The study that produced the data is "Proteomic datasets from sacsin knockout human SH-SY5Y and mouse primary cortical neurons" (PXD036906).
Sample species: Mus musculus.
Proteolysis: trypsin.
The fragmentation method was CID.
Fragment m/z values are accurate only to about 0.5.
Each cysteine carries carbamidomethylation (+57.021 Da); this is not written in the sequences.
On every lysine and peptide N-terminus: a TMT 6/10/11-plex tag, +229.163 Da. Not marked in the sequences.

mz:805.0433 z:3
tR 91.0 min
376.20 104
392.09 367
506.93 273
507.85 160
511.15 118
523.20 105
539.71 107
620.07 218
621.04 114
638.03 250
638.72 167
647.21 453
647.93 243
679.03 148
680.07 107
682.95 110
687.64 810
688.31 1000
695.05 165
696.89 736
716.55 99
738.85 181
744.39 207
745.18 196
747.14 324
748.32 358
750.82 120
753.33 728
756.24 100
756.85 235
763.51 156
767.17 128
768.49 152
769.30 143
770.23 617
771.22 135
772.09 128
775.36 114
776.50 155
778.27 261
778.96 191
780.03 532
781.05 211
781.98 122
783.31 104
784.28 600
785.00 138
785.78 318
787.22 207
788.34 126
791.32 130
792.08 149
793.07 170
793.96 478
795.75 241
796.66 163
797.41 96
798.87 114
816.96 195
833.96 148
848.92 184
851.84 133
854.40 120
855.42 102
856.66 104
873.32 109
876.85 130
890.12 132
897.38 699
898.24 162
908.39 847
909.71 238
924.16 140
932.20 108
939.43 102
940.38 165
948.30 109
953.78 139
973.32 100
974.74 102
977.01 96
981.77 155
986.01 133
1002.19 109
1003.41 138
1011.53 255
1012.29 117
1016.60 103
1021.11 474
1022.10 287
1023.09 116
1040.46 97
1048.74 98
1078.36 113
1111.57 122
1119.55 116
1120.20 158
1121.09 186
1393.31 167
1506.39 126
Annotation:
mz,ion
392.09,y3+
506.93,y4+
620.07,y5+
621.04,y5+ isotope
647.21,b9++
687.64,b10-H2O++
696.89,b10++
747.14,b4+
753.33,b11++
780.03,y6+
781.05,y6+ isotope
785.78,y13++
833.96,y14++
890.12,y15++ or y7-H2O+
897.38,b13++
908.39,y7+
953.78,b14++
1011.53,b15++
1021.11,y8+
1022.10,y8+ isotope
1078.36,b7+
1120.20,y9+ or b17++
Top candidate: EDCLPYANTVLQCLDGCR 0.99
Share of listed intensity explained: 38% | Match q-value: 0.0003 | Source protein: Tubulin-specific chaperone D (Tbcd, Q8BYA0) | Species: Mus musculus | Order not fixed by the main ion series: E1-L4, Y6-A7, N8-T9, G16-R18